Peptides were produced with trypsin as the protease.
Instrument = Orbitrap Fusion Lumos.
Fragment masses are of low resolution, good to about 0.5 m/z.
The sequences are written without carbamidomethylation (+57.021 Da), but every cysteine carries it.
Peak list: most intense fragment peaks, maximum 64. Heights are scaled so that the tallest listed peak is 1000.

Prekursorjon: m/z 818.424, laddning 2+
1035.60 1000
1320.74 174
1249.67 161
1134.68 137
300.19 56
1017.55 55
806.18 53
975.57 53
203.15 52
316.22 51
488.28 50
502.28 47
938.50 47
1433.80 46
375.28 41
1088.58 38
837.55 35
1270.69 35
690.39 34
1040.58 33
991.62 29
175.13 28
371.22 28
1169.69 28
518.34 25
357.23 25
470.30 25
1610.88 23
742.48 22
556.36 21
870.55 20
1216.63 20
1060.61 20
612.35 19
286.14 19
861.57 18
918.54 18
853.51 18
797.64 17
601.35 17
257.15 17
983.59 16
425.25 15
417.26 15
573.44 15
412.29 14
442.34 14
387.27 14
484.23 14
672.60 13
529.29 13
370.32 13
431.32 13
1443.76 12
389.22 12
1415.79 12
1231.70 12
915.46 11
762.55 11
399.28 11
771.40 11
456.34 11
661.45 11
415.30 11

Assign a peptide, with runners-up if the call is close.
AMIADVPTFSIDTVR
Match probability: 99%

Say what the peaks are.
1035.60 y9 | 1320.74 y12 | 1249.67 y11 | 1134.68 y10 | 1017.55 y9-H2O | 203.15 b2 | 316.22 b3 | 502.28 b5 | 938.50 y8 | 375.28 y3 | 837.55 y7 | 690.39 y6 | 518.34 y9++ | 357.23 y3-H2O

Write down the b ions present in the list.
b2, b3 and b5.

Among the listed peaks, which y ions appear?
y3, y6, y7, y8, y9, y10, y11 and y12.

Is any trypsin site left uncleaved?
None present.

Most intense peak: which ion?
m/z 1035.60 represents y9, namely the last 9 residues (PTFSIDTVR), charge 1+.